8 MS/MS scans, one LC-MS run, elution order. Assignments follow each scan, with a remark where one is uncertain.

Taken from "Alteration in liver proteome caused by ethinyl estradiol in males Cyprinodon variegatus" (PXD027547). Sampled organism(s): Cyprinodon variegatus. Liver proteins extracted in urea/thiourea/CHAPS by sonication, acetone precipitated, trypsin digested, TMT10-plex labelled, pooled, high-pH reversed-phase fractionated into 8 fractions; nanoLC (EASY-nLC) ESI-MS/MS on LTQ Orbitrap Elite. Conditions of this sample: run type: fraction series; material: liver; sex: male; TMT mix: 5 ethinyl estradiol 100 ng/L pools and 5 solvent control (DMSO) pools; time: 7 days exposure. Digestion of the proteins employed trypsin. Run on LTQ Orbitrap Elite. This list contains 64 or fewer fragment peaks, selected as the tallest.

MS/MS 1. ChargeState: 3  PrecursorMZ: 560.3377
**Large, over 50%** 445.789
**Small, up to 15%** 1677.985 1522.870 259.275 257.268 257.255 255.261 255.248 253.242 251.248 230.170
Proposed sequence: [TMT6plex]-GQSEEVSK[TMT6plex]K[TMT6plex]
Reliability: 0.60
Other contenders: none of these, probability 0.40
Neutral mass: 1677.991 Da
Peak labels: {"230.170": "intact tag"}

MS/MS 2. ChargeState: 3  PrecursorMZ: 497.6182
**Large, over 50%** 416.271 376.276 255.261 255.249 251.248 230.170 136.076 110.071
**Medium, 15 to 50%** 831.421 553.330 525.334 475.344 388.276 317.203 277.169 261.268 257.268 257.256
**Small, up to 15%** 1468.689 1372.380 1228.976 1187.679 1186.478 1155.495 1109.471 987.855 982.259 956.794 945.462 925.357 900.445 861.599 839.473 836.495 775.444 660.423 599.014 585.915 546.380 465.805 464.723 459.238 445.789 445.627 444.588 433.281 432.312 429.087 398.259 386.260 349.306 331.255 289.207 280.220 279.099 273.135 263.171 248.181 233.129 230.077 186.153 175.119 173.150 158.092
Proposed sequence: [TMT6plex]-SVHYDNAVK[TMT6plex]
Reliability: 0.99
Other contenders: n/a
PTMs: a TMT 6/10/11-plex tag on the N-terminus and a TMT 6/10/11-plex tag on K9 | Matched intensity: 53% | Neutral mass: 1489.833 Da
Peak labels: {"110.071": "immonium H", "136.076": "immonium Y", "230.077": "internal DN", "230.170": "intact tag", "277.169": "b3++", "279.099": "internal YD", "289.207": "a1", "317.203": "b1", "376.276": "y1", "388.276": "a2", "398.259": "b2-H2O", "416.271": "b2", "464.723": "b6-NH3++", "475.344": "y2", "525.334": "a3", "546.380": "y3", "553.330": "b3", "660.423": "y4", "775.444": "y5", "831.421": "b5", "945.462": "b6"}

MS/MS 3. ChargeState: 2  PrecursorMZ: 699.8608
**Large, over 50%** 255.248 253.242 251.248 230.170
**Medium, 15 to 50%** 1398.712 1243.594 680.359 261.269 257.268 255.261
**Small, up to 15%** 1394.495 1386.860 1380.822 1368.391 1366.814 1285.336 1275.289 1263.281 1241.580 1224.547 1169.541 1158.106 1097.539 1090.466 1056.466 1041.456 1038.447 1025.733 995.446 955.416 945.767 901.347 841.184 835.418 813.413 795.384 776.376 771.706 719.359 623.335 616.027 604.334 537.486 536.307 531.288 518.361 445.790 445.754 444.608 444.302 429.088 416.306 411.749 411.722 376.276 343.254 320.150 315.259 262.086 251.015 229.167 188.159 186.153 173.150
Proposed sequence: [TMT6plex]-ITC[Carbamidomethyl]DGSC[Carbamidomethyl]K[TMT6plex]
Reliability: 0.99
Other contenders: n/a
PTMs: a TMT 6/10/11-plex tag on the N-terminus, carbamidomethylation on C3, carbamidomethylation on C7 and a TMT 6/10/11-plex tag on K8 | Matched intensity: 30% | Neutral mass: 1397.707 Da
Peak labels: {"230.170": "intact tag", "315.259": "a1", "343.254": "b1", "376.276": "y1", "416.306": "a2", "444.302": "b2", "536.307": "y2", "604.334": "b3", "623.335": "y3", "680.359": "y4", "719.359": "b4", "776.376": "b5", "795.384": "y5", "955.416": "y6", "1038.447": "y7-H2O", "1056.466": "y7", "1398.712": "precursor"}

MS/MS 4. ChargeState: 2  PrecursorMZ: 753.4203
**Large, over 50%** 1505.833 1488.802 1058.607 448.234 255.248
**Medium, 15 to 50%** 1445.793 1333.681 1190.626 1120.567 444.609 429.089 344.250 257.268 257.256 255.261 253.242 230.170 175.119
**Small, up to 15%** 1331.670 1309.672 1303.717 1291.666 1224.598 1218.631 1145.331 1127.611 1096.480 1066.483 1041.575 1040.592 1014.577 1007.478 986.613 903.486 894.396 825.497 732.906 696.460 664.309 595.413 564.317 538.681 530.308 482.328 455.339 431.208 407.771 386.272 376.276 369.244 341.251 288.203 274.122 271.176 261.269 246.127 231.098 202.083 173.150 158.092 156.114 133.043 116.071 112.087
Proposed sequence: [TMT6plex]-RLLTETDC[Carbamidomethyl]LR
Reliability: 0.99
Other contenders: n/a
PTMs: a TMT 6/10/11-plex tag on the N-terminus and carbamidomethylation on C8 | Matched intensity: 44% | Neutral mass: 1504.826 Da
Peak labels: {"112.087": "immonium R-NH3", "133.043": "immonium C(cam)", "158.092": "y1-NH3", "175.119": "y1", "230.170": "intact tag", "271.176": "y2-NH3", "288.203": "y2", "386.272": "b1", "431.208": "y3-NH3", "448.234": "y3", "482.328": "b2-NH3", "595.413": "b3-NH3", "664.309": "y5", "696.460": "b4-NH3", "825.497": "b5-NH3", "894.396": "y7", "1007.478": "y8", "1040.592": "b7-H2O", "1041.575": "b7-NH3", "1058.607": "b7", "1120.567": "y9", "1218.631": "b8", "1505.833": "precursor"}

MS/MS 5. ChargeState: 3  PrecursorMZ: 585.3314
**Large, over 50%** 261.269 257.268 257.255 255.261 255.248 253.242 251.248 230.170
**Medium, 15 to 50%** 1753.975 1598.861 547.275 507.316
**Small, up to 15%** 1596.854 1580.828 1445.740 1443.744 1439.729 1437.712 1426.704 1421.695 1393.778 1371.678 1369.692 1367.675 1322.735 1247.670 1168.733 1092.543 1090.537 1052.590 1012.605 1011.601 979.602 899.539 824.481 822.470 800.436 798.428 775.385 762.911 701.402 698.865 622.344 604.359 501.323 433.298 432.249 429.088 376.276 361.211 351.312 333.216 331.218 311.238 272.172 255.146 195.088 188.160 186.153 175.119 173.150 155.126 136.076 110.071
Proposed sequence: [TMT6plex]-MADLDK[TMT6plex]DMK[TMT6plex]
Reliability: 0.90
Other contenders: n/a
PTMs: a TMT 6/10/11-plex tag on the N-terminus, a TMT 6/10/11-plex tag on K6 and a TMT 6/10/11-plex tag on K9 | Matched intensity: 20% | Neutral mass: 1752.972 Da
Peak labels: {"230.170": "intact tag", "333.216": "a1", "361.211": "b1", "376.276": "y1", "432.249": "b2", "507.316": "y2", "547.275": "b3", "604.359": "y6++", "622.344": "y3", "775.385": "b5", "979.602": "y4", "1247.670": "b7", "1322.735": "y7", "1393.778": "y8", "1753.975": "precursor"}

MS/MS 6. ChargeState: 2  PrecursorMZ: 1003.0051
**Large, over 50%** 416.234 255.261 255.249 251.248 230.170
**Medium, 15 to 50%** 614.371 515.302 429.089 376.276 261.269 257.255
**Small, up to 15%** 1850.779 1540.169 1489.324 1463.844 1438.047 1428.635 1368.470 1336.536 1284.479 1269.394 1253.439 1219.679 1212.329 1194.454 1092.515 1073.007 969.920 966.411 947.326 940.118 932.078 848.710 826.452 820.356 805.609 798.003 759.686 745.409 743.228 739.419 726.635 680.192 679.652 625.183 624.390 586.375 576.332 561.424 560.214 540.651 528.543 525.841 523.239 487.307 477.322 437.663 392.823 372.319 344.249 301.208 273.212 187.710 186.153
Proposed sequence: [TMT6plex]-ADVVMTMDSSDFTK[TMT6plex]
Reliability: 0.99
Other contenders: n/a
PTMs: a TMT 6/10/11-plex tag on the N-terminus and a TMT 6/10/11-plex tag on K14 | Matched intensity: 37% | Neutral mass: 2003.996 Da
Peak labels: {"230.170": "intact tag", "273.212": "a1", "301.208": "b1", "376.276": "y1", "416.234": "b2", "477.322": "y2", "487.307": "a3", "515.302": "b3", "586.375": "a4", "614.371": "b4", "624.390": "y3", "739.419": "y4", "745.409": "b5", "826.452": "y5", "1092.515": "b8"}

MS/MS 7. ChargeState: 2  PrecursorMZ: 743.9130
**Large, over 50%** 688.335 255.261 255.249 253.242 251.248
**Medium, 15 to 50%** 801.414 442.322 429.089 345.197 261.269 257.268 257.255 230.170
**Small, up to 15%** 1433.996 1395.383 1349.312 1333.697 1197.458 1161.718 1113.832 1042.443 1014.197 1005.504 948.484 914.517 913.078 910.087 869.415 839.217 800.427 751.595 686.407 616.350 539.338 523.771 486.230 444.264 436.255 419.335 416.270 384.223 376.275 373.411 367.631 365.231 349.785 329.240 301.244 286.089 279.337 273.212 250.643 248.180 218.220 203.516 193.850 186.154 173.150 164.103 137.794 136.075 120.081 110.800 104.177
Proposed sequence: [TMT6plex]-DVEDLFYK[TMT6plex]
Reliability: 0.99
Other contenders: n/a
PTMs: a TMT 6/10/11-plex tag on the N-terminus and a TMT 6/10/11-plex tag on K8 | Matched intensity: 27% | Neutral mass: 1485.811 Da
Peak labels: {"120.081": "immonium F", "136.075": "immonium Y", "230.170": "intact tag", "345.197": "b1", "376.275": "y1", "416.270": "a2", "444.264": "b2", "539.338": "y2", "686.407": "y3", "688.335": "b4", "801.414": "b5", "914.517": "y5", "948.484": "b6"}

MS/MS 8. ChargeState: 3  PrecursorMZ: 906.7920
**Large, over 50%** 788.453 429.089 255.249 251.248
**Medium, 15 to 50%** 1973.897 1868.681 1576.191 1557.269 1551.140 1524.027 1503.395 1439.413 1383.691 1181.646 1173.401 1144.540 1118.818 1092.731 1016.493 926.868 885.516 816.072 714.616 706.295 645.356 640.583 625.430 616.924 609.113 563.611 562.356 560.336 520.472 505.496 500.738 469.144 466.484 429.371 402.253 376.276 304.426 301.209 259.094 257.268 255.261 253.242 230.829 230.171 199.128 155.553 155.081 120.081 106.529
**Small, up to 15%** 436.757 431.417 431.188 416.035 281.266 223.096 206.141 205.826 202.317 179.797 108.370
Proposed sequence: [TMT6plex]-ATWGQDQQPGFEEINPEWK[TMT6plex]
Reliability: 0.90
Other contenders: n/a
PTMs: a TMT 6/10/11-plex tag on the N-terminus and a TMT 6/10/11-plex tag on K19 | Matched intensity: 22% | Neutral mass: 2717.354 Da
Peak labels: {"120.081": "immonium F", "230.171": "intact tag", "301.209": "b1", "376.276": "y1", "402.253": "b2", "560.336": "a3", "562.356": "y2", "645.356": "b4", "788.453": "y4", "1016.493": "b7", "1144.540": "b8"}